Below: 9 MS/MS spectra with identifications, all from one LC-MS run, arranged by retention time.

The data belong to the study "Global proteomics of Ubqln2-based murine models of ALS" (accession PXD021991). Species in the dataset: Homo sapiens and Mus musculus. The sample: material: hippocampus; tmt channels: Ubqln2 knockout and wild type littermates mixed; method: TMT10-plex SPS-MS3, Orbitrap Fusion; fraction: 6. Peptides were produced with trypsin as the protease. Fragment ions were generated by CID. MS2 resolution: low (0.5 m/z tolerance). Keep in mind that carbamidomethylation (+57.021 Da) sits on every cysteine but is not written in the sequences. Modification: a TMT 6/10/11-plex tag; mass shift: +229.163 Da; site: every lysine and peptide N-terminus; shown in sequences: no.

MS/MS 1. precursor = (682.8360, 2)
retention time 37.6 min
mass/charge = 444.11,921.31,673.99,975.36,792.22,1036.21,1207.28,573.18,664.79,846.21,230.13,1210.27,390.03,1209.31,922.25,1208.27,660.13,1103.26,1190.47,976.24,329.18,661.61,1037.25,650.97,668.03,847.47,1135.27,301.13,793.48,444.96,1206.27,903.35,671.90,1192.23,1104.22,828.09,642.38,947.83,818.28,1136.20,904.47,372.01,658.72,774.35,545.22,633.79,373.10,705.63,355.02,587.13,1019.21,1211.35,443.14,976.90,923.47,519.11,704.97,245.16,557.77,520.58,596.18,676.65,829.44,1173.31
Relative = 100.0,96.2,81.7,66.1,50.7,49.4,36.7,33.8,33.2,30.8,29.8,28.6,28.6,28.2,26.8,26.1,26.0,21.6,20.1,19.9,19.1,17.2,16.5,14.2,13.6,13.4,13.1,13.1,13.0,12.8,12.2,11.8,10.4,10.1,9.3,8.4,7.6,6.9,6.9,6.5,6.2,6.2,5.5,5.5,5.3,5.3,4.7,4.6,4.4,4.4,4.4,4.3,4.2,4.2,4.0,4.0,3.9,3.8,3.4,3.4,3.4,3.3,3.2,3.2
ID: VDESWEQSR
Est. probability: 0.99
Other candidates: -
PTMs: only the fixed ones
Formula: C55[13C]4H90N15[15N]O21
Calculated mass: 1363.6571 Da
Bonds covered: 8 of 8
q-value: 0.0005
Protein match: RIMS-binding protein 2 (Rimbp2, Q80U40)
Organism: Mus musculus
Ions assigned:
mz,ion
301.13,a(1)
329.18,b(1)
372.01,y(3)-H2O
390.03,y(3)
444.11,b(2)
444.96,b(2) M+1
519.11,y(4)
545.22,a(3)
573.18,b(3)
660.13,b(4)
673.99,parent-H2O²⁺
774.35,y(6)-H2O
792.22,y(6)
818.28,a(5)
846.21,b(5)
903.35,y(7)-H2O
904.47,y(7)-H2O M+1
921.31,y(7)
922.25,y(7) M+1
975.36,b(6)
976.24,b(6) M+1
1019.21,y(8)-NH3
1036.21,y(8)
1037.25,y(8) M+1
1103.26,b(7)
1104.22,b(7) M+1
1173.31,b(8)-NH3
1190.47,b(8)

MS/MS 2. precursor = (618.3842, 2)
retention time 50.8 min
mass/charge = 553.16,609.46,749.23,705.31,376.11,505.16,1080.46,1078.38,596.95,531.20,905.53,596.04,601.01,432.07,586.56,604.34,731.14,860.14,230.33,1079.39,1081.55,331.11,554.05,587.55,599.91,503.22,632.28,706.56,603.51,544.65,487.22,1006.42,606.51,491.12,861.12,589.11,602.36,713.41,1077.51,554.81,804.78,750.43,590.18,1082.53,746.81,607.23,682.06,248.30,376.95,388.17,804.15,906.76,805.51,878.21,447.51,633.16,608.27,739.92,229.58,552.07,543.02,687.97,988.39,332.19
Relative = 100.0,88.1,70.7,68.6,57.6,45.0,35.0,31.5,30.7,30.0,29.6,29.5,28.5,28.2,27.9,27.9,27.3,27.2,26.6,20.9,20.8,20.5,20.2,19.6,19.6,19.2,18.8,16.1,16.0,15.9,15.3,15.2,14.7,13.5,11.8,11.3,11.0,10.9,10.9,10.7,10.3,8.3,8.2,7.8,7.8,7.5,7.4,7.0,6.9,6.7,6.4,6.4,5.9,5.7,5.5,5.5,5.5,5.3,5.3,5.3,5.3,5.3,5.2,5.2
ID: TTVTVEK
Est. probability: 0.99
Other candidates: -
PTMs: only the fixed ones
Formula: C49[13C]8H100N10[15N]2O17
Calculated mass: 1234.7538 Da
Bonds covered: 6 of 6
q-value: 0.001
Protein match: C2 domain-containing protein 5 (C2cd5, A0A0N4SW93)
Organism: Mus musculus
Ions assigned:
mz,ion
331.11,b(1)
376.11,y(1)
376.95,y(1) M+1
432.07,b(2)
487.22,y(2)-H2O
503.22,a(3)
505.16,y(2)
531.20,b(3)
604.34,y(3)
609.46,parent-H2O²⁺
632.28,b(4)
633.16,b(4) M+1
705.31,y(4)
905.53,y(6)

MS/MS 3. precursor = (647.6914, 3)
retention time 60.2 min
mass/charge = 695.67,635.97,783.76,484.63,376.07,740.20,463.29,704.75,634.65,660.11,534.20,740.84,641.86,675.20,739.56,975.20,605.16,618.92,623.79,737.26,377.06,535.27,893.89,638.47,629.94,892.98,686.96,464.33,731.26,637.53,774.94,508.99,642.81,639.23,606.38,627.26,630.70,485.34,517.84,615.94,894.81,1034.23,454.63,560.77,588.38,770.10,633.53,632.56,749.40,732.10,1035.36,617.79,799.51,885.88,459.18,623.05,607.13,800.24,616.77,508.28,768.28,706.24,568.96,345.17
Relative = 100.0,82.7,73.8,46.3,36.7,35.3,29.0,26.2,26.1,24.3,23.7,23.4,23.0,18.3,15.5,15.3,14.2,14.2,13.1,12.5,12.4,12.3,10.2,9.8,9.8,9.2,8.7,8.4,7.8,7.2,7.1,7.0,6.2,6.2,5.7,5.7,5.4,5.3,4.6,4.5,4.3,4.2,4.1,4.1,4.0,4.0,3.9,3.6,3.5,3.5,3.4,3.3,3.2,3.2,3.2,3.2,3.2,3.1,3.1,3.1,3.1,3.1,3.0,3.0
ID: LSTSSETVNSTAASK
Est. probability: 0.90
Other candidates: -
PTMs: only the fixed ones
Formula: C75[13C]8H143N19[15N]2O31
Calculated mass: 1940.0468 Da
Bonds covered: 7 of 14
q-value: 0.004
Protein match: Neuronal tyrosine-phosphorylated phosphoinositide-3-kinase adapter 2 (Nyap2, Q8BM65)
Organism: Mus musculus
Ions assigned:
mz,ion
376.07,y(1)
377.06,y(1) M+1
463.29,y(2)
464.33,y(2) M+1
517.84,b(8)²⁺
534.20,y(3)
605.16,y(4)
618.92,y(10)²⁺
641.86,parent-H2O³⁺
704.75,b(12)²⁺
706.24,y(5)
740.20,b(13)²⁺
783.76,b(14)²⁺

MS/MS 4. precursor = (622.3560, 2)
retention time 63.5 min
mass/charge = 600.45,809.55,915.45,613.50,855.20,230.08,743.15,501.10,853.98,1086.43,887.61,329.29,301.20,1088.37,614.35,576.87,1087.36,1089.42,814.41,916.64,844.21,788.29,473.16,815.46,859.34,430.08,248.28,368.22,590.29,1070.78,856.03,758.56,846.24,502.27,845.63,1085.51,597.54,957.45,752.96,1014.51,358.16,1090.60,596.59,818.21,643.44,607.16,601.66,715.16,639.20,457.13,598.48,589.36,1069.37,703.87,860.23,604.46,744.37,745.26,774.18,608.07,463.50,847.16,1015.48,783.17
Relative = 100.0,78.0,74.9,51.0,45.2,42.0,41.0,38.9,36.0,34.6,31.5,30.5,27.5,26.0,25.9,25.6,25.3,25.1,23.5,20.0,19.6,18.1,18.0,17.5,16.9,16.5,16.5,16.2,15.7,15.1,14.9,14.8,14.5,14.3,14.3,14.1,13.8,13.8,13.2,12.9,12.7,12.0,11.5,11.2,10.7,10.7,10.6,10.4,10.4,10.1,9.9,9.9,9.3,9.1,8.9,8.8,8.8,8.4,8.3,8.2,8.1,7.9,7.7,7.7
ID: VTAPCTPLR
Est. probability: 0.99
Other candidates: -
PTMs: only the fixed ones
Formula: C51[13C]4H95N14[15N]O15S
Calculated mass: 1242.6957 Da
Bonds covered: 5 of 8
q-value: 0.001
Ions assigned:
mz,ion
301.20,a(1)
329.29,b(1)
368.22,y(3)-NH3
430.08,b(2)
473.16,a(3)
501.10,b(3)
502.27,b(3) M+1
613.50,parent-H2O²⁺
743.15,y(6)
814.41,y(7)
859.34,b(6)
860.23,b(6) M+1
915.45,y(8)
916.64,y(8) M+1
1069.37,b(8)

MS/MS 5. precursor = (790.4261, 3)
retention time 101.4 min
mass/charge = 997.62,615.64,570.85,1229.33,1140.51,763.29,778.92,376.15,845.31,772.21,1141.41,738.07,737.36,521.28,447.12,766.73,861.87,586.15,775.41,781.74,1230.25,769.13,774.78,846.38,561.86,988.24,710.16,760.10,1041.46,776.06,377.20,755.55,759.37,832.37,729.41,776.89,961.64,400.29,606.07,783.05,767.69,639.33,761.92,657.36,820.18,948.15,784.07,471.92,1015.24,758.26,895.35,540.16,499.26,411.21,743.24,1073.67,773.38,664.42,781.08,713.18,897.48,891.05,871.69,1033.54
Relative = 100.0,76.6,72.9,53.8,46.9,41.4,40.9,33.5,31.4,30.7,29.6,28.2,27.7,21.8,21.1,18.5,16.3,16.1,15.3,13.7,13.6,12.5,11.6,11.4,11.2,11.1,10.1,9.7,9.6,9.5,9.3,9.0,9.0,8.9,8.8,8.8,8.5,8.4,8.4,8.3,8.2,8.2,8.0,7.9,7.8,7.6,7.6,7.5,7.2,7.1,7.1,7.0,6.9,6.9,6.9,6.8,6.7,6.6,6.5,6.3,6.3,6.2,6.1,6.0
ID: EPSSSQPVVPVDVEDQAK
Est. probability: 0.90
Other candidates: -
PTMs: only the fixed ones
Formula: C97[13C]8H171N23[15N]2O36
Calculated mass: 2368.2528 Da
Bonds covered: 7 of 17
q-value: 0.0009
Protein match: Pre-B-cell leukemia transcription factor-interacting protein 1 (Pbxip1, Q3TVI8)
Organism: Mus musculus
Ions assigned:
mz,ion
376.15,y(1)
377.20,y(1) M+1
447.12,y(2)
521.28,b(8)²⁺
561.86,b(9)-H2O²⁺
570.85,b(9)²⁺
615.64,y(9)²⁺
763.29,y(12)²⁺
776.06,b(13)²⁺
845.31,b(6)
846.38,b(6) M+1
997.62,b(17)²⁺
1033.54,y(7)
1041.46,b(8)
1140.51,b(9)
1141.41,b(9) M+1

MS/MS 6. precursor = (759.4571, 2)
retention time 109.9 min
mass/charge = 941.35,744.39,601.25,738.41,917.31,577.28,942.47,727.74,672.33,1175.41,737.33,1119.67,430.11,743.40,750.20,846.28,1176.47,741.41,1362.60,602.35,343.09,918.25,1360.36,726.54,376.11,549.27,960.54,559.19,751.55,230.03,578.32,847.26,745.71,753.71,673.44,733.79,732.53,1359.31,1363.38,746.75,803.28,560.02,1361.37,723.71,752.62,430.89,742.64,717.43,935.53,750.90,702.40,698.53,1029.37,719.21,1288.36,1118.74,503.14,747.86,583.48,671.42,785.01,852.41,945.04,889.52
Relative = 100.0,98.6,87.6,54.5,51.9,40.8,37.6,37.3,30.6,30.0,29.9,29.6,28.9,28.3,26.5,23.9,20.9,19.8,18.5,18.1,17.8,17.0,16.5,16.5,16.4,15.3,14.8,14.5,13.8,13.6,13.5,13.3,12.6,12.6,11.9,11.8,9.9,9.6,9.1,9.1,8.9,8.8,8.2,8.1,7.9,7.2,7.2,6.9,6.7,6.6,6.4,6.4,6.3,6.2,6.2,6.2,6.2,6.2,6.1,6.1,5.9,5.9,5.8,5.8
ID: ISFPTAAPQK
Est. probability: 0.99
Other candidates: -
PTMs: only the fixed ones
Formula: C65[13C]8H118N14[15N]2O18
Calculated mass: 1516.9019 Da
Bonds covered: 7 of 9
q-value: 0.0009
Protein match: Protein unc-13 homolog A (Unc13a, Q4KUS2)
Organism: Mus musculus
Ions assigned:
mz,ion
343.09,b(1)
376.11,y(1)
430.11,b(2)
549.27,a(3)
559.19,b(3)-H2O
577.28,b(3)
578.32,b(3) M+1
601.25,y(3)
602.35,y(3) M+1
672.33,y(4)
673.44,y(4) M+1
743.40,y(5)
750.20,parent-H2O²⁺
846.28,b(6)
847.26,b(6) M+1
889.52,a(7)
917.31,b(7)
918.25,b(7) M+1
941.35,y(7)
942.47,y(7) M+1
1175.41,y(9)
1176.47,y(9) M+1

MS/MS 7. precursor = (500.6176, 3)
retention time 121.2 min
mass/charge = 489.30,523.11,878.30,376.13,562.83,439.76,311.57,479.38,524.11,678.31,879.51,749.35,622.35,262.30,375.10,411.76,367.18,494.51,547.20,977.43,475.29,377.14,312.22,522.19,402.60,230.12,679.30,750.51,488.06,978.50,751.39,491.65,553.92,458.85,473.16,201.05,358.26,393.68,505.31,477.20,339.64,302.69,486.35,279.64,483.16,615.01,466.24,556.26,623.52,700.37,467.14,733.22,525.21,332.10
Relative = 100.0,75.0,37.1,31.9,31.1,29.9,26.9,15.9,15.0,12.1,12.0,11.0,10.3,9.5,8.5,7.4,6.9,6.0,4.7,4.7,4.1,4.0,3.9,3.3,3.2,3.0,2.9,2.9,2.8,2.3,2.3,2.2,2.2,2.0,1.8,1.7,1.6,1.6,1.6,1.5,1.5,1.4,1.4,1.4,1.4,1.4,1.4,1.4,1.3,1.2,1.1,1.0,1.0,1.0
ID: GFIMAEVM[+15.9949]K
Est. probability: 0.99
Other candidates: -
PTMs: oxidation on M8
Formula: C62[13C]8H116N12[15N]2O17S2
Calculated mass: 1498.8293 Da
Bonds covered: 6 of 8
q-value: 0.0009
Ions assigned:
mz,ion
262.30,y(2)²⁺
311.57,y(3)²⁺
375.10,b(5)²⁺
376.13,y(1)
377.14,y(1) M+1
402.60,y(5)-H2O²⁺
411.76,y(5)²⁺
439.76,b(6)²⁺
489.30,b(7)²⁺
494.51,parent-H2O³⁺
523.11,y(2)
524.11,y(2) M+1
547.20,b(3)
553.92,b(8)-H2O²⁺
562.83,b(8)²⁺
622.35,y(3)
623.52,y(3) M+1
678.31,b(4)
679.30,b(4) M+1
749.35,b(5)
750.51,b(5) M+1
878.30,b(6)
977.43,b(7)
978.50,b(7) M+1

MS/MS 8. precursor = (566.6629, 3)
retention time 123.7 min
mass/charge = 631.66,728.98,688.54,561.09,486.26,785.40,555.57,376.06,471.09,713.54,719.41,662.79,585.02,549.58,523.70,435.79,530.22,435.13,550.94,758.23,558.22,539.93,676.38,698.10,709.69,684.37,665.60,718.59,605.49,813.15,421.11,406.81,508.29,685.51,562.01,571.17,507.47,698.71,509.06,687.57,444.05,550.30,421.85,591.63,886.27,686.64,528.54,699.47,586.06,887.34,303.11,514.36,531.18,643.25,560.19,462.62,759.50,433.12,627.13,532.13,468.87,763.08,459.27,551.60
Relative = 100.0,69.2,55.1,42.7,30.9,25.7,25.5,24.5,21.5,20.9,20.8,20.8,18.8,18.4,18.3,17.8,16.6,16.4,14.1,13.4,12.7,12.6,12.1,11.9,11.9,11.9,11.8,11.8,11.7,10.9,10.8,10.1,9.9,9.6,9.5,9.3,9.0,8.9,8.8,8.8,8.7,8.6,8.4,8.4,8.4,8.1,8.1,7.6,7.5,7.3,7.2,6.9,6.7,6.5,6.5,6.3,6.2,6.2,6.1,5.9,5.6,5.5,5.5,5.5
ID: ELVLQGADINLQR
Est. probability: 0.99
Other candidates: -
PTMs: only the fixed ones
Formula: C71[13C]4H129N20[15N]O23
Calculated mass: 1696.9675 Da
Bonds covered: 6 of 12
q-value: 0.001
Ions assigned:
mz,ion
303.11,y(2)
444.05,y(8)²⁺
471.09,b(7)²⁺
528.54,b(8)²⁺
530.22,y(4)
531.18,y(4) M+1
561.09,parent-H2O³⁺
585.02,b(9)²⁺
643.25,y(5)
684.37,b(4)
698.71,b(11)²⁺

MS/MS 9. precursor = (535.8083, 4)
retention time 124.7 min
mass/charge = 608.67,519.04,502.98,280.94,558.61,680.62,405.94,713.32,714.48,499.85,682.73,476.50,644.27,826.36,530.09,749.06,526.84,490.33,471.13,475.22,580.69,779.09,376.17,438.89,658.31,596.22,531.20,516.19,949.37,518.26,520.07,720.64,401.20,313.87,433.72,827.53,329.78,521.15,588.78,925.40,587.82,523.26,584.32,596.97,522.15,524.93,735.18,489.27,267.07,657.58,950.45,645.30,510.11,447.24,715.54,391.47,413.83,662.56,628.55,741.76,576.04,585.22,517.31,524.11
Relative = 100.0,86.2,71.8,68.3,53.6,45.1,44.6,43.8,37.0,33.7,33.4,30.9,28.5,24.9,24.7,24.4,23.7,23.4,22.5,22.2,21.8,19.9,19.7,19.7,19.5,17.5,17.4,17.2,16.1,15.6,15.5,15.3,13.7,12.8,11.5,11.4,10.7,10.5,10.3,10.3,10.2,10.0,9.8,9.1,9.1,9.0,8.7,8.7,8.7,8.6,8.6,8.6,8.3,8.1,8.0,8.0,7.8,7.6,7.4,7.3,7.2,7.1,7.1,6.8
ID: QILEIVHEPAHQDILR
Est. probability: 0.99
Other candidates: -
PTMs: only the fixed ones
Formula: C93[13C]4H159N26[15N]O27
Calculated mass: 2139.2003 Da
Bonds covered: 10 of 15
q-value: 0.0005
Protein match: Lysosomal-trafficking regulator (Lyst, P97412)
Organism: Mus musculus
Ions assigned:
mz,ion
401.20,y(3)
405.94,y(10)³⁺
413.83,b(5)²⁺
471.13,b(2)
475.22,y(8)²⁺
476.50,y(12)³⁺
499.85,b(11)³⁺
516.19,y(4)
517.31,y(4) M+1
584.32,b(3)
596.22,b(8)²⁺
608.67,y(10)²⁺
644.27,y(5)
645.30,y(5) M+1
680.62,b(10)²⁺
713.32,b(4)
749.06,b(11)²⁺
779.09,y(13)²⁺
826.36,b(5)
827.53,b(5) M+1
925.40,b(6)
949.37,y(8)
950.45,y(8) M+1